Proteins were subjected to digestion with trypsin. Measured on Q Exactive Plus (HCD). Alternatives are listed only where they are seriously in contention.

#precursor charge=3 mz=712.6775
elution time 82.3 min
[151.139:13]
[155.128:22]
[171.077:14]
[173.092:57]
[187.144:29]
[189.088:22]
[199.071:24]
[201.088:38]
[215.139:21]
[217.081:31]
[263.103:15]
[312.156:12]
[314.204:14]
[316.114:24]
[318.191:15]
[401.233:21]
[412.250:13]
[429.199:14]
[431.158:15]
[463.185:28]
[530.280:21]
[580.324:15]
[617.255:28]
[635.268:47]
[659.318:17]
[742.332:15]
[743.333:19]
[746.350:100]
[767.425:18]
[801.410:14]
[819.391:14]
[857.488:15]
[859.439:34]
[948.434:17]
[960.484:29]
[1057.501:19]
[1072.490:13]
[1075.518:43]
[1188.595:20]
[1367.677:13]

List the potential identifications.
TAFDEAIAELDTLSEESYK(+4.03)
P(correct): 99%

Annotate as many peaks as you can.
151.139  y1 +K(+4.03)
314.204  y2 +Y
401.233  y3 +S
530.280  y4 +E
659.318  y5 +E
746.350  y6 +S
859.439  y7 +L
960.484  y8 +T
1075.518  y9 +D
1188.595  y10 +L
173.092  b2 +TA
635.268  b6
819.391  b8 +IA
948.434  b9 +E
1057.501  y9-H2O
617.255  b6-H2O
187.144  internal TL-CO
189.088  internal DT-CO
199.071  internal DT-H2O
201.088  internal EA
215.139  internal TL
217.081  internal DT
263.103  internal FD
316.114  internal DEA
429.199  internal DEAI
463.185  internal AFDE

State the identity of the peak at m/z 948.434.
The ion at m/z 948.434 is b9, corresponding to the first 9 residues (TAFDEAIAE), charge 1+.

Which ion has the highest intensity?
mz=746.350; ion=y6; description=the last 6 residues (SEESYK), charge 1+

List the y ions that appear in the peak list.
y1, y2, y3, y4, y5, y6, y7, y8, y9 and y10.